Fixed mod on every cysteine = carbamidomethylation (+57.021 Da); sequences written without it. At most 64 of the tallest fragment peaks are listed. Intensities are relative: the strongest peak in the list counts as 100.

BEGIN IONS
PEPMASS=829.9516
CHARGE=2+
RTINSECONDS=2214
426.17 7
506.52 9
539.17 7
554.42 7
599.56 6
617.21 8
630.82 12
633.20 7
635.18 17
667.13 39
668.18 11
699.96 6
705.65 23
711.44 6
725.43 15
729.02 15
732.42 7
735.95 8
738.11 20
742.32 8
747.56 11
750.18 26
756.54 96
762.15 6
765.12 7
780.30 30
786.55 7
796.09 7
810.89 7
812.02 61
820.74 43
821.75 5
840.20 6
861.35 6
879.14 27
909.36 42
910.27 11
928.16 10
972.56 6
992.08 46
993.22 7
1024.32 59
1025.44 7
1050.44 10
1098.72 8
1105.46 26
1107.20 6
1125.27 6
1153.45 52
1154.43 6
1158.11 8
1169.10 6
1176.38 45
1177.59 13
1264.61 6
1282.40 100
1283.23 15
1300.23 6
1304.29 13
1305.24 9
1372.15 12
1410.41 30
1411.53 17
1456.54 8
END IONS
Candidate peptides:
- LAGLKALLEDEEKTE: secure
Modified residues: none
Monoisotopic mass: 1657.8774 Da
Precursor error: +6.8 ppm
Explained intensity: 71%
Bonds covered: 12 of 14
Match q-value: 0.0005
Precursor neutral mass: 1657.889 Da
Stretches of unproven order: L1-A2, G3-L4
Marked peaks:
- 635.18: y5
- 750.18: y6
- 879.14: y7
- 992.08: y8
- 1105.46: y9
- 1176.38: y10
- 1304.29: y11
- 738.11: y13^2
- 667.13: b7
- 780.30: b8
- 909.36: b9
- 1024.32: b10
- 1153.45: b11
- 1282.40: b12
- 1410.41: b13
- 705.65: b13^2
- 756.54: b14^2
- 617.21: y5-18
- 1456.54: y13-18
- 1264.61: b12-18
- 820.74: p-18^2
- 668.18: b7 isotope
- 910.27: b9 isotope
- 993.22: y8 isotope
- 1025.44: b10 isotope
- 1154.43: b11 isotope
- 1283.23: b12 isotope
- 1305.24: y11 isotope
- 1411.53: b13 isotope

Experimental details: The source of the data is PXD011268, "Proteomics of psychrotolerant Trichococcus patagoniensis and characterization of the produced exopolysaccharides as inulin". This one is from Trichococcus patagoniensis. The sample: strain: DSM 18806T; material: cells; treatment: growth at 30 °C; extract: French press lysate, in-gel tryptic digest; fraction: gel slice b. Enzymatic digestion was performed using trypsin. Note that the data were acquired on LTQ Orbitrap with CID fragmentation. The fragment scans are low resolution (about ±0.5 m/z).